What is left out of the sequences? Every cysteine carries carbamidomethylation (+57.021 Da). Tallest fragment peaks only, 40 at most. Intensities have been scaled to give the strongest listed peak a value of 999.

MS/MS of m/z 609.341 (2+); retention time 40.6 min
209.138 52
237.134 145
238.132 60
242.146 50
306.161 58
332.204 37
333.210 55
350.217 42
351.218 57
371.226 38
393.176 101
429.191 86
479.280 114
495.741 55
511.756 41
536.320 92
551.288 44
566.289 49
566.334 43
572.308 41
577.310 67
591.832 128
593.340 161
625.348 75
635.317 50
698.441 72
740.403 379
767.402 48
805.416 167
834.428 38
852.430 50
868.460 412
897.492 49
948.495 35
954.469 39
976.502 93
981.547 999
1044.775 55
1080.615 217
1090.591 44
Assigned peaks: {"536.320": "y4", "593.340": "y5 +G", "740.403": "y6 +F", "868.460": "y7 +Q", "981.547": "y8 +L", "1080.615": "y9 +V", "237.134": "b2 +HV", "350.217": "b3 +L", "625.348": "b5 +QF", "332.204": "b3-H2O", "209.138": "a2"}
Peptide candidates: {"HVLQFGTLFR": "99%"}
Taxon: Mycobacterium phage
Precursor neutral mass: 1216.667 Da

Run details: This sample is of Mycobacterium phage Bxb1 origin. Conditions of this sample: material: purified phage particles; extract: SDS lysate, S-trap tryptic digest. The peptides come from proteins digested with trypsin. The measurements were made on timsTOF Pro 2.